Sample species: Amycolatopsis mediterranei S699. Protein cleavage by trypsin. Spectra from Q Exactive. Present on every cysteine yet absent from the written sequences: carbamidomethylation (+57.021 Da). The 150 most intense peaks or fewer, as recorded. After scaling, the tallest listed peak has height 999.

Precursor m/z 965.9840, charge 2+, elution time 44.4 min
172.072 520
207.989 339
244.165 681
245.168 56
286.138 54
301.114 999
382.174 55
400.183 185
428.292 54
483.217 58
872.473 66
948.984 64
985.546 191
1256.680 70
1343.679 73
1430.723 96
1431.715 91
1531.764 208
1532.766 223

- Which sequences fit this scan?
  NGEVTSSDGVIDESLAIPK (99%)

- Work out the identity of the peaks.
  172.072 (b2), 244.165 (y2), 245.168 (y2 isotope), 286.138 (int(GEV)), 301.114 (b3), 382.174 (b4-H2O), 400.183 (b4), 428.292 (y4), 483.217 (b5-H2O), 872.473 (y8), 985.546 (y9), 1256.680 (y12), 1343.679 (y13), 1430.723 (y14), 1431.715 (y14 isotope), 1531.764 (y15), 1532.766 (y15 isotope)

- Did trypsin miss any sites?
  Zero missed sites.

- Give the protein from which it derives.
  Organic hydroperoxide resistance protein (RAM_45515, A0A9R0P714), residues 18 to 36.